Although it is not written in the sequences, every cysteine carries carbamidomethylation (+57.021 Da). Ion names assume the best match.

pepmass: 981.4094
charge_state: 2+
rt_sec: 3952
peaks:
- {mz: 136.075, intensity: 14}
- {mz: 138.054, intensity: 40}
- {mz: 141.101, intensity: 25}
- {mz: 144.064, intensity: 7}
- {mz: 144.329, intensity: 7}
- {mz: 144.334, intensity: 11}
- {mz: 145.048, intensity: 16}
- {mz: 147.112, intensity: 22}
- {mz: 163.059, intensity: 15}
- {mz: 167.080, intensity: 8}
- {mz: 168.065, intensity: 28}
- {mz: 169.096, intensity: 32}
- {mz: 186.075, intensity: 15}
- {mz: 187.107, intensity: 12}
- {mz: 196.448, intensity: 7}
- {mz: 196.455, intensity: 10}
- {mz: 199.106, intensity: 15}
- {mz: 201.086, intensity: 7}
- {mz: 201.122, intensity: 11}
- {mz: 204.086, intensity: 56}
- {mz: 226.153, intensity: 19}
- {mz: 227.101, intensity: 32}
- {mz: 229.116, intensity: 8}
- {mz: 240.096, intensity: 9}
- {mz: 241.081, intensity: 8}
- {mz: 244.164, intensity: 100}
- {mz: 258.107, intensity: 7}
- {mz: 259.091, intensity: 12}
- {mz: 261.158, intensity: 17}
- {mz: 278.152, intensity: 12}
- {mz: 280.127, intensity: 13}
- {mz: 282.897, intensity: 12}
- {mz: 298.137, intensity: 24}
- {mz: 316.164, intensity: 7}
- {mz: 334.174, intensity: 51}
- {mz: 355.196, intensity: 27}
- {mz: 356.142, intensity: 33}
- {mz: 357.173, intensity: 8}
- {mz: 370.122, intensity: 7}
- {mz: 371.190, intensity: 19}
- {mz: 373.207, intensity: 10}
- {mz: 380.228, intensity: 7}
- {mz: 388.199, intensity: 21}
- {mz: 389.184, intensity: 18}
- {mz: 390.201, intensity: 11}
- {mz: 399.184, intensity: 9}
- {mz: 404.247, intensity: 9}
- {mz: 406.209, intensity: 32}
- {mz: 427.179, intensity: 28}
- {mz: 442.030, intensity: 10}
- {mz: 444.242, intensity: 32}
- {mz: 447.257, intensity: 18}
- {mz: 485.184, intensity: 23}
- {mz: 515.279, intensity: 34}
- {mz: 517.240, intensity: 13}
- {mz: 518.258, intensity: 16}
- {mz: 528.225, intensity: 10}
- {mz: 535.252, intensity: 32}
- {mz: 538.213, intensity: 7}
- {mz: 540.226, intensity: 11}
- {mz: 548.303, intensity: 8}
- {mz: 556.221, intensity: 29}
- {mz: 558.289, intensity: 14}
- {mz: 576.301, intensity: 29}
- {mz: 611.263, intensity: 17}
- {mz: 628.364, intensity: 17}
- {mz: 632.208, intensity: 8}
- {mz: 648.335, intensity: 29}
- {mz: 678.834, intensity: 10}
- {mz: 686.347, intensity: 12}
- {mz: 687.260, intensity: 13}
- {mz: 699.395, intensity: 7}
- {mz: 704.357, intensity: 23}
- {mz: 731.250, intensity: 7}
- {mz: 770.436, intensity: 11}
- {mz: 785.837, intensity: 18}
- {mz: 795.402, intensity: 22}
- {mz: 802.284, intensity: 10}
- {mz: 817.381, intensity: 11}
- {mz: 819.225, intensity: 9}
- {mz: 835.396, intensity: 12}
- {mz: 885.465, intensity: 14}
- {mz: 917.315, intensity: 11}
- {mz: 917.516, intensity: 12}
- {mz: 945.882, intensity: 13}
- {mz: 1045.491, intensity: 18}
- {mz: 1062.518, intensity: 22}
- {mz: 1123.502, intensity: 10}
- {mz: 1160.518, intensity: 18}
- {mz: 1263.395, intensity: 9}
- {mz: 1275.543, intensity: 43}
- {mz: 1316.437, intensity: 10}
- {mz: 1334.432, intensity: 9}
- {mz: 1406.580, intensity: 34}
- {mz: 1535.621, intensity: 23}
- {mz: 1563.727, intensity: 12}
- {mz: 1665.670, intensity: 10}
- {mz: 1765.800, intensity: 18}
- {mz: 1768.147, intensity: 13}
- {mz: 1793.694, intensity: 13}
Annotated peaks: 244.16 [y2]; 1275.54 [y12]; 515.28 [y5]; 1406.58 [y13]; 356.14 [PEE internal]; 169.10 [b2]; 444.24 [y4]; 556.22 [b5]; 427.18 [b4]; 355.20 [y3-H2O]; 141.10 [a2]; 298.14 [b3]; 1535.62 [y14]; 485.18 [PEEE internal]; 147.11 [y1]; 371.19 [DAAL internal]; 226.15 [y2-H2O]; 1160.52 [y11]; 1045.49 [y10]; 628.36 [y6]; 885.47 [y9]; 945.88 [y17++]; 687.26 [b6]; 1793.69 [y16]; 280.13 [b3-H2O]; 917.32 [b8]; 770.44 [y8]; 528.23 [a5]; 802.28 [b7]; 1316.44 [b12-H2O]; 373.21 [y3]; 1263.40 [b11]; 399.18 [a4]; 1334.43 [b12]; 731.25 [PEEEMD internal]; 258.11 [DAA internal]; 699.40 [y7]; 538.21 [b5-H2O]
Putative peptide: APEEEMDDCDAALAAEPK - 99%
Modifications: only the fixed ones
Molecular formula: C79H124N20O34S2
Precursor mass error: +0.6 ppm
Backbone bonds with an ion: 17 of 17
Stretches of unproven order: none

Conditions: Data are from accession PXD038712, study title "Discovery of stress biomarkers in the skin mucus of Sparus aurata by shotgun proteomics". Sample organism: Sparus aurata. Protein cleavage by trypsin. Measurements were performed with Q Exactive as the instrument.